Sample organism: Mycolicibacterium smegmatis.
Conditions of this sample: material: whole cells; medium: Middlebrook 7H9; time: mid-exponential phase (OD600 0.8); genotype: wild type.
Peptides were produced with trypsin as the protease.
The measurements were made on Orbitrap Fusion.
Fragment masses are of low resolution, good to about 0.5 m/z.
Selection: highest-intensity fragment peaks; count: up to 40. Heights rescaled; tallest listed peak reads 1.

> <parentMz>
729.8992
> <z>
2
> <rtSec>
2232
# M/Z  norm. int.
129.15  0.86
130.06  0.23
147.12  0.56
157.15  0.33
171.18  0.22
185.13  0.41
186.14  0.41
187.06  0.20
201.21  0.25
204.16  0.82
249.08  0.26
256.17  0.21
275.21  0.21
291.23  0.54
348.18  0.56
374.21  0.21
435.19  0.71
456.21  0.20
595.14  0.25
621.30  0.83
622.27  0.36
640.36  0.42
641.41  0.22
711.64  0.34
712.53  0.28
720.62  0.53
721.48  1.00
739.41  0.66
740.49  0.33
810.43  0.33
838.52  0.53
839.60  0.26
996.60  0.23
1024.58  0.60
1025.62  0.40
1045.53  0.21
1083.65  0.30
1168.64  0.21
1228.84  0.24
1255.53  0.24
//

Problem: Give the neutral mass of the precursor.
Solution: Multiplying (m/z − 1.00728) by 2 gives a neutral mass of 1457.784 Da.

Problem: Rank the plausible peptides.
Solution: RGEILAVVGESGSGK
Estimated probability: 0.99
Alternatives: nothing close

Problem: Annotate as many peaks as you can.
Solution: 129.15 is a1; 147.12 is y1; 186.14 is a2; 204.16 is y2; 291.23 is y3; 348.18 is y4; 435.19 is y5; 456.21 is b4; 621.30 is y7; 622.27 is y7 iso1; 640.36 is b6; 641.41 is b6 iso1; 720.62 is precursor-18^2; 739.41 is b7; 740.49 is b7 iso1; 838.52 is b8; 839.60 is b8 iso1; 996.60 is a10; 1024.58 is b10; 1025.62 is b10 iso1; 1168.64 is b12; 1255.53 is b13

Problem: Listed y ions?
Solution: y1, y2, y3, y4, y5 and y7.